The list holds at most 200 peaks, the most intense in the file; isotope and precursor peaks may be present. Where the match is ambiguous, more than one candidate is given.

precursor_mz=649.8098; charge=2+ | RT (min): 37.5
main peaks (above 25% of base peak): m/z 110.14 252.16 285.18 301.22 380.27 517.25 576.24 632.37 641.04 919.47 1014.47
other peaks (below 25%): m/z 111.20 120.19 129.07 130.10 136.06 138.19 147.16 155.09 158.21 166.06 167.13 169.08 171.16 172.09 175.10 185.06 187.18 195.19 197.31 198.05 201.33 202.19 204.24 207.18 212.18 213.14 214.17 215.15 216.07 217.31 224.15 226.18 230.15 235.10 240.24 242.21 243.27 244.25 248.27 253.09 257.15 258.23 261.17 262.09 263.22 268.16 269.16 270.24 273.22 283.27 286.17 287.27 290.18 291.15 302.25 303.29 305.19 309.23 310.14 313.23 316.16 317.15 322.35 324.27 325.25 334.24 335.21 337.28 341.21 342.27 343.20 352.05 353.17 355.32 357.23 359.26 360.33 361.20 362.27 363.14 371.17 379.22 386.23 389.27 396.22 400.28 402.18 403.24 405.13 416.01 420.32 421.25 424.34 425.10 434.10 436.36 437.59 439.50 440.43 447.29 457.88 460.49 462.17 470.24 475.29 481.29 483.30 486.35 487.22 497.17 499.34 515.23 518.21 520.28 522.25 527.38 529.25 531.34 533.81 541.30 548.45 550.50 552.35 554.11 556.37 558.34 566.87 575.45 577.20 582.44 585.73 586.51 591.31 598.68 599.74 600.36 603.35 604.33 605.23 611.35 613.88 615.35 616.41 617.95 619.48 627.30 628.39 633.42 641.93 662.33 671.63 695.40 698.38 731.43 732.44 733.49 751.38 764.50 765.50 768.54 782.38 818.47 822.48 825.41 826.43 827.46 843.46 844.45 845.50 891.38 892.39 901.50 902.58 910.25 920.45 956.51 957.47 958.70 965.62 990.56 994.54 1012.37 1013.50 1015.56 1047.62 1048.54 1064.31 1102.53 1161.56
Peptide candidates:
1) HNGAPAFSPDGTK [99%]
PTMs: none
Molecular formula: C56H83N17O19
Calculated monoisotopic mass: 1297.6051 Da
Bonds covered: 12 of 12
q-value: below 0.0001
Precursor neutral mass: 1297.605 Da
Annotated peaks: immonium F = 120.19 | y1-H2O = 129.07 | y1 = 147.16 | a2 = 224.15 | y2-H2O = 230.15 | b2-NH3 = 235.10 | y2 = 248.27 | b2 = 252.16 | y3 = 305.19 | b3 = 309.23 | b4-H2O = 362.27 | b4-NH3 = 363.14 | b4 = 380.27 | y4-H2O = 402.18 | y4-NH3 = 403.24 | y4 = 420.32 | y5 = 517.25 | y5 13C = 518.21 | y6 = 604.33 | y6 13C = 605.23 | p-H2O(2+) = 641.04 | b7 = 695.40 | y7 = 751.38 | b8 = 782.38 | y8 = 822.48 | y9-H2O = 901.50 | y9-H2O 13C = 902.58 | y9 = 919.47 | y9 13C = 920.45 | y10 = 990.56 | b10 = 994.54 | y11 = 1047.62 | y11 13C = 1048.54 | y12 = 1161.56

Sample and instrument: Conditions of this sample: organism: Salmonella enterica serovar Typhimurium; material: cells; medium: M9CA medium with glucose. Cleaved with trypsin. Instrument = Orbitrap Fusion Lumos. Fragments were measured at unit resolution, so match them within 0.5 m/z.